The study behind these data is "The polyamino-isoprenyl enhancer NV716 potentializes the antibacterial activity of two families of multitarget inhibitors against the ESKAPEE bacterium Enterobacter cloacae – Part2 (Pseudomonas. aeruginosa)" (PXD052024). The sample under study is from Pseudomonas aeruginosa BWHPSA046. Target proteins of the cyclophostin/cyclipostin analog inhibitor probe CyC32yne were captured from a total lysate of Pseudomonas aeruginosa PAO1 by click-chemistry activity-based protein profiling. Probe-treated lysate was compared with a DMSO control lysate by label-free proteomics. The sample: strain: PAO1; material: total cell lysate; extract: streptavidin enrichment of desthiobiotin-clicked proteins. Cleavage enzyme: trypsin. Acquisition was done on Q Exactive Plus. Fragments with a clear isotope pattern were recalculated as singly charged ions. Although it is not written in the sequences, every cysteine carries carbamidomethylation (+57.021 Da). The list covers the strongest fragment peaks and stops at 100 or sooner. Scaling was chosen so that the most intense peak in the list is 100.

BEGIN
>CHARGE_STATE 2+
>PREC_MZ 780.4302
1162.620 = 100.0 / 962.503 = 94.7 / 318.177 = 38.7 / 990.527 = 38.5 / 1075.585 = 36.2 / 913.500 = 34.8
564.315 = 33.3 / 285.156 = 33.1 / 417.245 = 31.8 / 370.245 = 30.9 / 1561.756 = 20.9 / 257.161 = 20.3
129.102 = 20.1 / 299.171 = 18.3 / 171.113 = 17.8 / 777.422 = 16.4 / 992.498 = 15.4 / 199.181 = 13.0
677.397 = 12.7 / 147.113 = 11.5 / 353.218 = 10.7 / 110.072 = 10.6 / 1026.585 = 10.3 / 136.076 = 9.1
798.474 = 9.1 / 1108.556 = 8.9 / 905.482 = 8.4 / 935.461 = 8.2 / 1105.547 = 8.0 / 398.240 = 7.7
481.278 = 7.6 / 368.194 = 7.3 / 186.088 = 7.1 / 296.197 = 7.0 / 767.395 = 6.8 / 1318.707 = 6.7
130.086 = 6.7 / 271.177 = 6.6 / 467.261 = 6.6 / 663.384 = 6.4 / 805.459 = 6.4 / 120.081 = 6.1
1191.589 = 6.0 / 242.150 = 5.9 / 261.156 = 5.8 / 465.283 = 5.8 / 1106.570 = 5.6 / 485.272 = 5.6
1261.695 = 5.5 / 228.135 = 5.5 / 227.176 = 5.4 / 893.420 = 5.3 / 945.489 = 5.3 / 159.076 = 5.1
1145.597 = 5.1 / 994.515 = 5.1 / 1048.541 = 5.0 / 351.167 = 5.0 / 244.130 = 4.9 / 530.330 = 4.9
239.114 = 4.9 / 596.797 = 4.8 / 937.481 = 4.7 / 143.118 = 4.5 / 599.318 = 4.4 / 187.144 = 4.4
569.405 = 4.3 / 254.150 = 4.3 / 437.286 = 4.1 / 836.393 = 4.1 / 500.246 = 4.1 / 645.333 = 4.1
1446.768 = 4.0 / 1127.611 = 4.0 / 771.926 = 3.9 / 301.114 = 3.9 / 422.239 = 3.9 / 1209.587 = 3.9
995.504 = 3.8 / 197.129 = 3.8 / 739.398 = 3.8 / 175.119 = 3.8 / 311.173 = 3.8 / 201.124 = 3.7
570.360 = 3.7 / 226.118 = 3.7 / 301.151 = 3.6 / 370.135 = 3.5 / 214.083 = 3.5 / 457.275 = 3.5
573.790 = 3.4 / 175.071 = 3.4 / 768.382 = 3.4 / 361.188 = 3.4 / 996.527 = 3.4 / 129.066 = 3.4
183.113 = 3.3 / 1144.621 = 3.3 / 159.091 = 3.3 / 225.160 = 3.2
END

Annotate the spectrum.
- y1 +K, 147.113
- y2 +N, 261.156
- y3 +G, 318.177
- y4 +V, 417.245
- y5 +F, 564.315
- y6 +V, 663.384
- y7 +N, 777.422
- y8 +Q, 905.482
- y9 +G, 962.503
- y10 +L, 1075.585
- y11 +S, 1162.620
- y12 +V, 1261.695
- y13 +G, 1318.707
- y15 +GA, 1446.768
- b2 +IG, 171.113
- b3 +A, 242.150
- b4 +G, 299.171
- b5 +V, 398.240
- b6 +S, 485.272
- y1-H2O, 129.102
- y1-NH3, 130.086
- y2-NH3, 244.130
- y3-NH3, 301.151
- y9-NH3, 945.489
- y11-H2O, 1144.621
- y11-NH3, 1145.597
- b6-H2O, 467.261
- a2, 143.118
- a4, 271.177
- a5, 370.245
- a6, 457.275
- precursor-NH3 2+, 771.926
- int GA, 129.066
- int SL-H2O, 183.113
- int GQ, 186.088
- int SL, 201.124
- int AGV, 228.135
- int GAGV, 285.156
- int NVF, 361.188
- imm. F, 120.081

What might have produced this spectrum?
- IGAGVSLGQNVFVGNK (confident)

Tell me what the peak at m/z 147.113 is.
Assignment for m/z 147.113: y1, i.e. the last residue (K), charge 1+.